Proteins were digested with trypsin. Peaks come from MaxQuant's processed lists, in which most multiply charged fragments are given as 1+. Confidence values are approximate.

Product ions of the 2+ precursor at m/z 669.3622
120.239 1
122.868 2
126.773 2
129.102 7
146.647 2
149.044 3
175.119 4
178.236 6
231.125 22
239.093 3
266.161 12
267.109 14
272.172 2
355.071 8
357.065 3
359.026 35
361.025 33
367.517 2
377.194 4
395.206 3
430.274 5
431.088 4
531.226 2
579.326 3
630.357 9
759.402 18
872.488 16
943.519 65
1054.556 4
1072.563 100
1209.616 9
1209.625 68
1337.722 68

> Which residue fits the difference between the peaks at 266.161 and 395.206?
Taking the difference yields 129.045, in agreement with glutamate (E), residue mass 129.043.

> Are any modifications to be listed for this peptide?
No modification to report.

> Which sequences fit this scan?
{"KHEALEAELAAR": "99%"}

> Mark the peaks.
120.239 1 ?
122.868 2 ?
126.773 2 ?
129.102 7 ?
146.647 2 ?
149.044 3 ?
175.119 4 y1
178.236 6 ?
231.125 22 ?
239.093 3 ?
266.161 12 b2
267.109 14 int. HE
272.172 2 ?
355.071 8 ?
357.065 3 ?
359.026 35 ?
361.025 33 ?
367.517 2 ?
377.194 4 b3-H2O
395.206 3 b3
430.274 5 y4
431.088 4 ?
531.226 2 ?
579.326 3 b5
630.357 9 y6
759.402 18 y7
872.488 16 y8
943.519 65 y9
1054.556 4 y10-H2O
1072.563 100 y10
1209.616 9 ?
1209.625 68 y11
1337.722 68 precursor

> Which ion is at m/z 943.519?
m/z 943.519 = y9; the last 9 residues (ALEAELAAR), charge 1+.

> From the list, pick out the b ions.
b2, b3 and b5.